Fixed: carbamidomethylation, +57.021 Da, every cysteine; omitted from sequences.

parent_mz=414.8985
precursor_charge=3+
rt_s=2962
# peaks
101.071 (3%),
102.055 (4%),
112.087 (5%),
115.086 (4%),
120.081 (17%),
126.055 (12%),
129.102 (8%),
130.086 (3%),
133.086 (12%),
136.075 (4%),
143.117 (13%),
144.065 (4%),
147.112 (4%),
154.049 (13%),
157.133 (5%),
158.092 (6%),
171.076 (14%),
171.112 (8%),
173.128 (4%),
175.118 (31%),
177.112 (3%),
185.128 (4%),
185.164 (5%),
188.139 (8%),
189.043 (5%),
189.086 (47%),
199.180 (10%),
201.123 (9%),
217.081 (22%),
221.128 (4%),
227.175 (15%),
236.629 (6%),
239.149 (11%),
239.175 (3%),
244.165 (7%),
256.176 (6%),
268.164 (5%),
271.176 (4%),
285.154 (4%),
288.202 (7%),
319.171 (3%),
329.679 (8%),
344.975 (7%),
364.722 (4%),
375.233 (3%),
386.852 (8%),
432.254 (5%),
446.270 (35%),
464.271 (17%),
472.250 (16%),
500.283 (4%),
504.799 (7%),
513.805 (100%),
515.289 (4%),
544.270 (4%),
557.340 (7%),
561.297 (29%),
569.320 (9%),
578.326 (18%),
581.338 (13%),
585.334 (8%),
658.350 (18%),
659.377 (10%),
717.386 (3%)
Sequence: SEVRLPN(+0.98)GTIR
Est. probability: 0.99
Lower-ranked matches: n/a
Precursor error: +0.7 ppm; Bonds covered: 9 of 10; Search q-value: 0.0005; Precursor neutral mass: 1241.674 Da; Stretches of unproven order: G8-T9
Interpreted peaks: 102.055: imm(E) | 112.087: imm(R-NH3) | 158.092: y1-NH3 | 175.118: y1 | 189.086: a2 | 217.081: b2 | 236.629: b4²⁺ | 256.176: int VR | 271.176: y2-NH3 | 288.202: y2 | 329.679: y6²⁺ | 446.270: y4 | 464.271: y8²⁺ | 472.250: b4 | 504.799: y9-H2O²⁺ | 513.805: y9²⁺ | 544.270: y5-NH3 | 557.340: a5 | 561.297: y5 | 569.320: y10-H2O²⁺ | 578.326: y10²⁺ | 585.334: b5 | 658.350: y6

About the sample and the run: The enzyme used for digestion was trypsin. Acquired on Q Exactive HF.